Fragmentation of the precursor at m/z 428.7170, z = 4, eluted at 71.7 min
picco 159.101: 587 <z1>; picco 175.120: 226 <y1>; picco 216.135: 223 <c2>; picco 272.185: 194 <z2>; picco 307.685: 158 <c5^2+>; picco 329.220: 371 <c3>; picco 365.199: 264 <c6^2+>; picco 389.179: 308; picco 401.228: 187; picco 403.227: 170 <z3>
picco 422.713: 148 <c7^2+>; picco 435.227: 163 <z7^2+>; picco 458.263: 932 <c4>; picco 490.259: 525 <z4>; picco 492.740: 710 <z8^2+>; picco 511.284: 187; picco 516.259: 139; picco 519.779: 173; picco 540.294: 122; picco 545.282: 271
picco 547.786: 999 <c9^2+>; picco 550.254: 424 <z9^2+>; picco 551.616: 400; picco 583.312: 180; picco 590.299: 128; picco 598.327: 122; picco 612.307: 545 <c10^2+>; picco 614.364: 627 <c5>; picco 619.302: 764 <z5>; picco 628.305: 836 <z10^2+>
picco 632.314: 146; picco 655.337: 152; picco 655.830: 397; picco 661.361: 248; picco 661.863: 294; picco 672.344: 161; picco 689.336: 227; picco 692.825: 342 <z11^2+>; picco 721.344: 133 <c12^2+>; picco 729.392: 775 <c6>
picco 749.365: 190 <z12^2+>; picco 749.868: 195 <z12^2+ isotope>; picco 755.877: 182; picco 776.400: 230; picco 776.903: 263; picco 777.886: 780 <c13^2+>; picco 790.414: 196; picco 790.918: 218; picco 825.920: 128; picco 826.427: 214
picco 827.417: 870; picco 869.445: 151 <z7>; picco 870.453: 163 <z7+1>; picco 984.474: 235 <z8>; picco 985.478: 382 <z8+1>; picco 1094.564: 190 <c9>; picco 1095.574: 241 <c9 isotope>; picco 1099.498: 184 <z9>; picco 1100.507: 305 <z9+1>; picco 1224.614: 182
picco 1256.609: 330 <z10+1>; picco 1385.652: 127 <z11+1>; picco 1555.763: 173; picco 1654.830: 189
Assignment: TPLERDDLHESMLR
Estimated probability: 99%
Mods: none
Theoretical neutral mass: 1710.8359 Da
Error: +1.7 ppm
Bond coverage: 11 of 13
Precursor neutral mass: 1710.839 Da

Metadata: The sample derives from Mus musculus. Recorded for this sample: run type: fraction series; strain: C57BL/6; material: cerebellum; extract: synaptosome fraction; treatment: DSSO cross-linking; fraction: SCX fraction 19. enzyme=trypsin. Acquisition: ETD on LTQ Orbitrap Elite.